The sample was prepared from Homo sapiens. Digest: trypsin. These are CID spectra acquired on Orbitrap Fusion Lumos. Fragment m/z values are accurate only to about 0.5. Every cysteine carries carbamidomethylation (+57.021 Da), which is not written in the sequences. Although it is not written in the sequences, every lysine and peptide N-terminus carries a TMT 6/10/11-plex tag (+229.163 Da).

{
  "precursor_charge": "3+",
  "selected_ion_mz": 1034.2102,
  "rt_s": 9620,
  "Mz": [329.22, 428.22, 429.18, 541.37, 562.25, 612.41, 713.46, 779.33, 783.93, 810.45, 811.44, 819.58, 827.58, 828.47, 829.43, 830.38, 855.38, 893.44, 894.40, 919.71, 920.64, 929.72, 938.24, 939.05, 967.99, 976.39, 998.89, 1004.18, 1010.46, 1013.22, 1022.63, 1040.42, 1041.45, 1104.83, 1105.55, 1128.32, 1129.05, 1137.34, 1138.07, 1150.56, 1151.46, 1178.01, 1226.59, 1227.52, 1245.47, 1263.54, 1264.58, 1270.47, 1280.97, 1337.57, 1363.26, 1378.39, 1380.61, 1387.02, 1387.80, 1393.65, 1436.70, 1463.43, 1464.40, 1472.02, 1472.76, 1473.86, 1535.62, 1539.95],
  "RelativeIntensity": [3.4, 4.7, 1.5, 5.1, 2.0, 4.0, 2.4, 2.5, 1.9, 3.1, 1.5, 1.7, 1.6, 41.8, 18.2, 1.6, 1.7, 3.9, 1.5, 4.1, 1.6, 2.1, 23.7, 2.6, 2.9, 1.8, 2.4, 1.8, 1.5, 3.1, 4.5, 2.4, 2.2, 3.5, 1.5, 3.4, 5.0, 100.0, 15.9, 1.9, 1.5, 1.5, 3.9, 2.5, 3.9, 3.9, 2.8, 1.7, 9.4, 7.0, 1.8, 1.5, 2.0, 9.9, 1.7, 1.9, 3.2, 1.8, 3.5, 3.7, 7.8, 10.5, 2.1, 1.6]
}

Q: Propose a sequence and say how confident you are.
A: VVLATDPDADRLAAAELQENGCWK
Assignment confidence: high

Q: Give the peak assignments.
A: y_4 779.33, y_5 893.44, y_8 1263.54, y_14^2+ 938.24, y_18^2+ 1137.34, y_21^2+ 1280.97, y_23^2+ 1387.02, b_1 329.22, b_2 428.22, b_3 541.37, b_4 612.41, b_5 713.46, b_6 828.47, b_10 1226.59, b_16^2+ 919.71, b_19^2+ 1104.83, b_2 13C 429.18, b_6 13C 829.43, y_5 13C 894.40, b_10 13C 1227.52, y_8 13C 1264.58